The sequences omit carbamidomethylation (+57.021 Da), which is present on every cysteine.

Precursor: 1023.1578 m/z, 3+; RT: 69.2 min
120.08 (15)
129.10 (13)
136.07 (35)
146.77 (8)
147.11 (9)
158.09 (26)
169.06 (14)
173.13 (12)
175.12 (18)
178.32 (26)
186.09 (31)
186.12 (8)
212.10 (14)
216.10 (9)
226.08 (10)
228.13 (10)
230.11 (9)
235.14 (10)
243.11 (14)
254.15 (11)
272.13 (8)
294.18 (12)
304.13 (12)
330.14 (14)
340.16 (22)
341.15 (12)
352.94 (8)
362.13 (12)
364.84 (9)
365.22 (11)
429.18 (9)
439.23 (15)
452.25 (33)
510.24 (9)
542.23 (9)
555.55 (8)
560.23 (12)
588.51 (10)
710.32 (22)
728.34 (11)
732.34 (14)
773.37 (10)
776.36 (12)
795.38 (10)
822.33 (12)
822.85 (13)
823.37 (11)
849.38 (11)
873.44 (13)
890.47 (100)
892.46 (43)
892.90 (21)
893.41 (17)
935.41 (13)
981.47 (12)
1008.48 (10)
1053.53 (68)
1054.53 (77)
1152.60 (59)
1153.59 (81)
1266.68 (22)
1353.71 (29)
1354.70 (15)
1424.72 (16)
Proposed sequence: NAGSQ[+0.9840]TFDIGKDM[+15.9949]VYASIVYPNQVSAFK
Estimated probability: 0.80
Ions assigned:
ion	m/z
F immonium	120.08
y1-H2O	129.10
Y immonium	136.07
y1	147.11
a2	158.09
b2-NH3	169.06
b2	186.09
int(GK)	186.12
int(PN)	212.10
int(AGS)	216.10
b3-NH3	226.08
int(QV)	228.13
b3	243.11
y2	294.18
b4	330.14
int(PNQ)	340.16
y3	365.22
int(PNQV)	439.23
y4	452.25
b6-H2O	542.23
b6	560.23
b14-H2O^2+	732.34
b8	822.33
b15^2+	822.85
b16-H2O^2+	849.38
y8-NH3	873.44
y8	890.47
b17-H2O^2+	892.90
b9	935.41
y9	1053.53
y9 M+1	1054.53
y10	1152.60
y10 M+1	1153.59

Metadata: The analysed material came from Methanococcus maripaludis. The study identifies proteins that interact with the nickel metallochaperones HypA and HypB in the methanogen Methanococcus maripaludis. Strep-tagged HypA or HypB was overexpressed in M. maripaludis and affinity purified, and co-purifying proteins were identified by LC-MS/MS. Experimental condition: material: Strep-Tactin affinity-purified protein complexes. Peptides were generated by digestion with trypsin. Tandem mass spectra were obtained on Orbitrap Fusion Lumos.